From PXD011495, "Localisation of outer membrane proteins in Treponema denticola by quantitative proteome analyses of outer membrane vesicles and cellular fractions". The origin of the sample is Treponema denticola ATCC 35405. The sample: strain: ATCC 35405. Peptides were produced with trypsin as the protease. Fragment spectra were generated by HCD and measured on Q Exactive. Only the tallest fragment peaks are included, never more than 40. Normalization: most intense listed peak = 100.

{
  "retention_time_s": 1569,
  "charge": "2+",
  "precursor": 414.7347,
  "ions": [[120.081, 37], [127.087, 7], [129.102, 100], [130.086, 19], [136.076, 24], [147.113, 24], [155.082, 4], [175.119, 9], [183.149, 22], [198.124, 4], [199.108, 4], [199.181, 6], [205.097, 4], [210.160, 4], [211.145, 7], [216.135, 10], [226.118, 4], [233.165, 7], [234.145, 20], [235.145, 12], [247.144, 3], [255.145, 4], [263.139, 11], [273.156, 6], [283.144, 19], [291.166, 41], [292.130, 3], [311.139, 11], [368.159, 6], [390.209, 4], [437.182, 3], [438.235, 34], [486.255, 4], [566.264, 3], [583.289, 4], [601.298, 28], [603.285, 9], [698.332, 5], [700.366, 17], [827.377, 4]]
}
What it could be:
#1 KVYFGSK	0.99
Share of listed intensity explained: 80% | Bonds covered: 6 of 6 | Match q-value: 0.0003 | From protein: Transcription elongation factor GreA (greA, Q73J81) | Residues: 825-831 | Protein's organism: Treponema denticola | Observed mass: 827.455 Da
Fragment matches: y1 = 147.113; y2 = 234.145; y3 = 291.166; y4 = 438.235; y5 = 601.298; y6 = 700.366; y1-18 = 129.102; y1-17 = 130.086; y2-18 = 216.135; y3-18 = 273.156; y5-18 = 583.289; b2-18 = 210.160; b2-17 = 211.145; internal FG = 205.097; internal VY-28 = 235.145; internal VY = 263.139; internal YF-28 = 283.144; internal FGS = 292.130; internal YF = 311.139; internal YFG = 368.159; imm F = 120.081; imm Y = 136.076